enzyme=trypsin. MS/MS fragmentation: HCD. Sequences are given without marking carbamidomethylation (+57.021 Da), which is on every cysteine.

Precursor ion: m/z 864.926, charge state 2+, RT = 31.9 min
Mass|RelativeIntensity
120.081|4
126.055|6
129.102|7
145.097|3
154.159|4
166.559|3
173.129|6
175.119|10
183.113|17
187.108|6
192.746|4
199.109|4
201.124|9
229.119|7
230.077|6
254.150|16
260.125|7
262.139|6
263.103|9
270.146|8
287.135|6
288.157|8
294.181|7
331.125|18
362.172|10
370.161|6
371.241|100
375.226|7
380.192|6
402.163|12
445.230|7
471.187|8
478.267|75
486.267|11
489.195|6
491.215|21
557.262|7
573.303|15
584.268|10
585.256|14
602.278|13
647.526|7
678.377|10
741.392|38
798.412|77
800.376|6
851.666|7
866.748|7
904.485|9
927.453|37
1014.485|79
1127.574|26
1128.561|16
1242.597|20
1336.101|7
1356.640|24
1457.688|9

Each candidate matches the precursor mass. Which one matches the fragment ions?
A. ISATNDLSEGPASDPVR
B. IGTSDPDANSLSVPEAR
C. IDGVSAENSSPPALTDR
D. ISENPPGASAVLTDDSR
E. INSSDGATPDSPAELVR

A, sequence ISATNDLSEGPASDPVR. Per candidate, the matched b and y ions number 14 for A, 2 for B, 2 for C, 2 for D and 1 for E.

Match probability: 99%
Fragment matches:
175.12 y(1)+
371.24 y(3)+
486.27 y(4)+
573.30 y(5)+
741.39 y(7)+
798.41 y(8)+
927.45 y(9)+
1014.49 y(10)+
1127.57 y(11)+
1242.60 y(12)+
1356.64 y(13)+
1457.69 y(14)+
201.12 b(2)+
602.28 b(6)+
183.11 b(2)-H2O+
254.15 b(3)-H2O+
584.27 b(6)-H2O+
585.26 b(6)-NH3+
173.13 a(2)+
229.12 DL internal
230.08 ND internal
260.13 SAT internal
287.14 ATN internal
331.13 TND internal
402.16 ATND internal